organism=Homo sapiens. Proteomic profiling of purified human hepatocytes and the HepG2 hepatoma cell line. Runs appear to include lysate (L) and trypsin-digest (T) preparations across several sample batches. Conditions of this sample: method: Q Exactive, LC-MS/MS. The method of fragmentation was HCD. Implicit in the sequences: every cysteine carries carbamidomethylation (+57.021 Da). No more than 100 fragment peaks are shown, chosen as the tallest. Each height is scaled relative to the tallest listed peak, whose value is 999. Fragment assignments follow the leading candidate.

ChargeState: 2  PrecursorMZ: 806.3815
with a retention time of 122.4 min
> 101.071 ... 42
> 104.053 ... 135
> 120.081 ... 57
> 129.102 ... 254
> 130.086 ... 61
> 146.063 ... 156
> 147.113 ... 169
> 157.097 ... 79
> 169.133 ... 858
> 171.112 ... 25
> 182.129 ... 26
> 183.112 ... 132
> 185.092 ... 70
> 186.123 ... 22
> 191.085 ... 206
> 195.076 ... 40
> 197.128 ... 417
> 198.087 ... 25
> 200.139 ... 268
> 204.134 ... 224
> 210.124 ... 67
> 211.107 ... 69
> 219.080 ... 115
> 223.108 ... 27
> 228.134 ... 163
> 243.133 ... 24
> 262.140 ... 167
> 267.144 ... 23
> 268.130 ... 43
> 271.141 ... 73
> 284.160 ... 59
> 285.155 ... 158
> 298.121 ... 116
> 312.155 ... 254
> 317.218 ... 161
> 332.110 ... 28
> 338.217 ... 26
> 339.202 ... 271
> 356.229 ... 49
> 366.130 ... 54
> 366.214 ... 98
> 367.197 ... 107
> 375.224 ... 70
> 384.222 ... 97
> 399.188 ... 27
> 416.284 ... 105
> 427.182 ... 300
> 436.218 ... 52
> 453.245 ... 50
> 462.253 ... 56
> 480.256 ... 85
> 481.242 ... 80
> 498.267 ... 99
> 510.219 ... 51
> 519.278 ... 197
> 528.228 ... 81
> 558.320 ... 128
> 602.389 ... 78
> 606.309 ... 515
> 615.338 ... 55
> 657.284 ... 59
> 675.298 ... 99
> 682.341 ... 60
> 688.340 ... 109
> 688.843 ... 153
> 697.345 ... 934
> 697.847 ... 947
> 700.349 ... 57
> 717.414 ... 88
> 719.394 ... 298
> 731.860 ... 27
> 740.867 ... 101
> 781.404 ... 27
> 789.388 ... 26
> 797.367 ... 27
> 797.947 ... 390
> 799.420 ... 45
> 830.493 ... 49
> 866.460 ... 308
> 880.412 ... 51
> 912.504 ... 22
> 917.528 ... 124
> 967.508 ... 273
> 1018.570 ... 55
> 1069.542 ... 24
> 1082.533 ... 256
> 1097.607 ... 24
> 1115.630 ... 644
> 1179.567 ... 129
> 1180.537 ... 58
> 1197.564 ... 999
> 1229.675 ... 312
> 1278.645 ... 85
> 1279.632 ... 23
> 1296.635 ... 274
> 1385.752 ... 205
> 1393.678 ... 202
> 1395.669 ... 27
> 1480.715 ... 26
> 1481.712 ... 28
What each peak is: 147.113 y1, 262.140 y2, 375.224 y3, 462.253 y4, 519.278 y5, 606.309 y6, 719.394 y7, 866.460 y8, 967.508 y9, 1082.533 y10, 1197.564 y11, 1296.635 y12, 1393.678 y13, 697.345 y13++, 1480.715 y14, 740.867 y14++, 219.080 b2, 129.102 y1-H2O, 130.086 y1-NH3, 1180.537 y11-NH3, 688.340 y13-H2O++, 731.860 y14-H2O++, 298.121 b3-H2O, 191.085 a2, 157.097 internal SP-CO, 169.133 internal PV-CO, 185.092 internal SP, 197.128 internal PV, 284.160 internal SPV, 312.155 internal PVD, 332.110 internal DDT, 399.188 internal SPVD, 427.182 internal PVDD, 528.228 internal PVDDT, 675.298 internal PVDDTF, 104.053 M immonium, 120.081 F immonium, 688.843 y13-H2O++ isotope, 697.847 y13++ isotope, 1481.712 y14 isotope
ID: MSPVDDTFISGSLDK, firm
PTMs: none
Elemental formula: C69H110N16O26S
Organism: Homo sapiens
Precursor neutral mass: 1610.748 Da
Residues the ladder does not order: none